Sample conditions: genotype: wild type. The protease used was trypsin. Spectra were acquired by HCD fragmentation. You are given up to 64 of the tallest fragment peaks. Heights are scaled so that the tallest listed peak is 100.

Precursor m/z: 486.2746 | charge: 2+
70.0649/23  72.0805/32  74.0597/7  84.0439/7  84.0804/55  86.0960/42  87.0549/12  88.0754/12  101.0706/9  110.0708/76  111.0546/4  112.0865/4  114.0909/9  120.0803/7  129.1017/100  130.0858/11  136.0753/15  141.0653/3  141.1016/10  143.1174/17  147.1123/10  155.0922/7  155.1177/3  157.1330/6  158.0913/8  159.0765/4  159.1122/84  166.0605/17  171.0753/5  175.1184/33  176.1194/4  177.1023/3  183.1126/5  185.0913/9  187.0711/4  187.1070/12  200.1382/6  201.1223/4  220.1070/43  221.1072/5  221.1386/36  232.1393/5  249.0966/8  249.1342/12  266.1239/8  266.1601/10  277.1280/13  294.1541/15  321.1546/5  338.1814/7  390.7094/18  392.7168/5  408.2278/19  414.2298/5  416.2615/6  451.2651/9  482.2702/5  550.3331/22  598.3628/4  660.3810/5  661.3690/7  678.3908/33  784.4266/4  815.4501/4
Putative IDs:
  (+57.02)-VHQVLYR - 80%
Measured neutral mass: 970.535 Da
Identified fragments:
70.0649/23[n/a]  72.0805/32[immonium V]  74.0597/7[n/a]  84.0439/7[immonium Q-NH3]  84.0804/55[n/a]  86.0960/42[immonium L/I]  87.0549/12[n/a]  88.0754/12[n/a]  101.0706/9[immonium Q]  110.0708/76[immonium H]  111.0546/4[n/a]  112.0865/4[immonium R-NH3]  114.0909/9[n/a]  120.0803/7[n/a]  129.1017/100[a1]  130.0858/11[n/a]  136.0753/15[immonium Y]  141.0653/3[n/a]  141.1016/10[n/a]  143.1174/17[n/a]  147.1123/10[n/a]  155.0922/7[n/a]  155.1177/3[n/a]  157.1330/6[n/a]  158.0913/8[y1-NH3]  159.0765/4[n/a]  159.1122/84[n/a]  166.0605/17[n/a]  171.0753/5[n/a]  175.1184/33[y1]  176.1194/4[y1+i]  177.1023/3[n/a]  183.1126/5[n/a]  185.0913/9[n/a]  187.0711/4[n/a]  187.1070/12[n/a]  200.1382/6[n/a]  201.1223/4[n/a]  220.1070/43[n/a]  221.1072/5[n/a]  221.1386/36[n/a]  232.1393/5[n/a]  249.0966/8[n/a]  249.1342/12[n/a]  266.1239/8[HQ internal]  266.1601/10[a2]  277.1280/13[n/a]  294.1541/15[b2]  321.1546/5[y2-NH3]  338.1814/7[y2]  390.7094/18[n/a]  392.7168/5[n/a]  408.2278/19[y6²⁺]  414.2298/5[n/a]  416.2615/6[n/a]  451.2651/9[y3]  482.2702/5[n/a]  550.3331/22[y4]  598.3628/4[n/a]  660.3810/5[n/a]  661.3690/7[y5-NH3]  678.3908/33[y5]  784.4266/4[n/a]  815.4501/4[y6]